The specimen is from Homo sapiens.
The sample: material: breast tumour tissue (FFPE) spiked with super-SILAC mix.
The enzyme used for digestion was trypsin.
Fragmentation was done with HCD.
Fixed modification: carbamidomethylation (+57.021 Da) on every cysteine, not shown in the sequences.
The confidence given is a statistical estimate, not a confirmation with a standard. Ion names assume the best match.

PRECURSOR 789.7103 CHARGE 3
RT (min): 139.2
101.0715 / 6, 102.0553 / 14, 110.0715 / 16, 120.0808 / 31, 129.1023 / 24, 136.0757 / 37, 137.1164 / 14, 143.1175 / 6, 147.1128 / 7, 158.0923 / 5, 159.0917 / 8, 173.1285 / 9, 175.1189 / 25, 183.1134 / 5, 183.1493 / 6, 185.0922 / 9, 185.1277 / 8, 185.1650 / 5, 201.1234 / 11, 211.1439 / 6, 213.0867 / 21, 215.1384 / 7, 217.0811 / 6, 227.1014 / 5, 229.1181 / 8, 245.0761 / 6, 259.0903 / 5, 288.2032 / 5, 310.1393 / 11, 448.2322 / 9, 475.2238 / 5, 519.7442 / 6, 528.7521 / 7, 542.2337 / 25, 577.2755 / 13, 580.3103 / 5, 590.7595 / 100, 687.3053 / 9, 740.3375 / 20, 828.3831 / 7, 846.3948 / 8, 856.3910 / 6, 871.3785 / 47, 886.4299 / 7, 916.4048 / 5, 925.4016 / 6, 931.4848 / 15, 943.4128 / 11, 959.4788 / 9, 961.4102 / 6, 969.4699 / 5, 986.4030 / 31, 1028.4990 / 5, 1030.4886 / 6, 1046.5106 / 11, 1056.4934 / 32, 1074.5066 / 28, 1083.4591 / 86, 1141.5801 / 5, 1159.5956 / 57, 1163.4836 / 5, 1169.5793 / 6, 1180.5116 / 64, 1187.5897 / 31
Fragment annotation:
m/z 175.1189: y1 +R
m/z 288.2032: y2 +L
m/z 448.2322: y3 +C
m/z 577.2755: y4 +E
m/z 740.3375: y5 +Y
m/z 871.3785: y6 +M
m/z 986.4030: y7 +D
m/z 1083.4591: y8 +P
m/z 542.2337: y8++
m/z 1180.5116: y9 +P
m/z 590.7595: y9++
m/z 229.1181: b2 +LD
m/z 886.4299: b8
m/z 1074.5066: b10 +TS
m/z 1187.5897: b11 +L
m/z 158.0923: y1-NH3
m/z 1163.4836: y9-NH3
m/z 969.4699: b9-H2O
m/z 1056.4934: b10-H2O
m/z 528.7521: b10-H2O++
m/z 1169.5793: b11-H2O
m/z 201.1234: a2
m/z 1046.5106: a10
m/z 1159.5956: a11
m/z 183.1493: int(LP-CO)
m/z 185.0922: int(PD-CO)
m/z 211.1439: int(LP)
m/z 213.0867: int(PD)
m/z 217.0811: int(SE)
m/z 310.1393: int(PPD)
m/z 102.0553: immonium E
m/z 136.0757: immonium Y
What it could be:
- LDGN(deam)RISETSLPPDMYECLR [99%]
Modifications: deamidation on N4 | Calculated mass: 2366.0882 Da | Mass error: +8.8 ppm | Intensity explained: 73% | Bonds covered: 12 of 19 | Protein: Lumican (LUM, P51884) | Measured neutral mass: 2366.109 Da